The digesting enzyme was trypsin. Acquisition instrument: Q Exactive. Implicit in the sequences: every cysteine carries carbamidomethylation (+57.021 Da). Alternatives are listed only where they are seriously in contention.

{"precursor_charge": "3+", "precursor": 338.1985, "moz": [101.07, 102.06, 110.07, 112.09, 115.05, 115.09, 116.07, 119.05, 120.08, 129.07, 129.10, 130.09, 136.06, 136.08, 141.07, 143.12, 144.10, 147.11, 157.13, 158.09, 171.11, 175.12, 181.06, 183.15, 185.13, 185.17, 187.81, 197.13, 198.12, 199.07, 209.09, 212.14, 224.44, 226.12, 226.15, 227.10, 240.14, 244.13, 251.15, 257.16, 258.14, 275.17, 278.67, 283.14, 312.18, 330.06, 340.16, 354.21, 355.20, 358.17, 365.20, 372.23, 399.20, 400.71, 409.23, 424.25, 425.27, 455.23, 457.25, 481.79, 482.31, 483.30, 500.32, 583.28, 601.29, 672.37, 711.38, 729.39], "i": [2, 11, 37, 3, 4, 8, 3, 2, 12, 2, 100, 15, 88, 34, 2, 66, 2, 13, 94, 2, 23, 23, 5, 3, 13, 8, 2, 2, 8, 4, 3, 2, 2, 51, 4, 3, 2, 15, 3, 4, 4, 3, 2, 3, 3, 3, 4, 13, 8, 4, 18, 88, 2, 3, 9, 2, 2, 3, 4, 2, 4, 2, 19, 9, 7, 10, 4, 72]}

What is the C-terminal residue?
The residue is lysine (K).

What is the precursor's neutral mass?
Take the m/z, subtract 1.00728, multiply what remains by 3, and you get 1011.574 Da.

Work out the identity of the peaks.
ion	m/z
imm Q	101.07
y1-H2O	129.10
y1-NH3	130.09
a2	143.12
y1	147.11
b2	171.11
y2-H2O	257.16
y2-NH3	258.14
y2	275.17
b7-H2O++	312.18
y3-H2O	354.21
y3-NH3	355.20
internal GGDK	358.17
y7++	365.20
y3	372.23
y4-H2O	482.31
y4-NH3	483.30
y4	500.32
y6	672.37
y7-H2O	711.38
y7	729.39

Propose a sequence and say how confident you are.
VAIGGDKPQK - 99%

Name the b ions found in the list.
b2.

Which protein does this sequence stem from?
threonine--tRNA ligase (NCU02380, V5IKE8), residues 15 to 24.